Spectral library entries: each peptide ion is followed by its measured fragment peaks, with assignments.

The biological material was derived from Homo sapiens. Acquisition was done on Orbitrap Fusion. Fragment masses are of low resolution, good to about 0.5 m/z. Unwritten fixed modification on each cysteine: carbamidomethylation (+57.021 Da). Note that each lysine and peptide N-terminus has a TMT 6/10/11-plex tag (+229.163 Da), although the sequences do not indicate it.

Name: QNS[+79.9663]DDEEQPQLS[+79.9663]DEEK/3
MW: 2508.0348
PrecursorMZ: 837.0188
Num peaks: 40
358.08 29
376.22 90 y1+
450.61 29
466.20 45 y6-H3PO4++
505.21 46 y2+
563.92 35
578.80 270 y8-H3PO4++
618.81 35
627.76 999 y8++ or b9-H3PO4++
628.42 29
634.03 52
682.73 35 y9-H2O++
691.76 82 y9++ or b10-H3PO4++
740.90 35 b10++
746.41 24
749.27 26 y4+
755.00 23
756.32 66 y10++
765.77 81
768.69 46
771.50 111
784.40 27
792.38 37
797.31 25 b11++
819.11 25
820.38 27
846.07 23
869.23 26 b5+
879.12 47
896.30 23
916.36 128 y5+
931.50 48 y6-H3PO4+
998.29 44 b6+
1029.46 24
1127.22 157 b7+
1140.58 27
1156.52 40 y8-H3PO4+
1157.42 75
1255.31 779 b8+
1256.22 87 b8+ M+1
Assignment confidence: 99%

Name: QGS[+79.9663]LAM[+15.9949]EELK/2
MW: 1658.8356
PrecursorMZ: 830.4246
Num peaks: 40
230.12 123
330.20 43 a1+
358.13 62 b1+
376.23 85 y1+
415.14 28 b2+
484.21 88 b3-H3PO4+
489.25 47 y2+
569.27 26
597.28 56 b4-H3PO4+
618.25 46 y3+
668.33 36 b5-H3PO4+
706.47 52
714.38 28
740.42 66
747.37 30 y4+
749.38 999 b5-NH3+
750.49 25 b5-NH3+ M+1
755.28 23
758.38 290
766.34 24 b5+
772.41 71
773.79 33
781.38 473 prec-H3PO4++
790.34 207
798.36 198
821.26 29 prec-H2O++
901.43 27
1009.41 22
1014.45 38 a7+
1078.57 23 y7+
1083.65 23
1140.52 53
1204.49 25 y9-H3PO4+
1340.66 37
1341.64 23
1342.66 62
1343.63 65
1404.59 21
1406.61 23
1407.62 27
Assignment confidence: 99%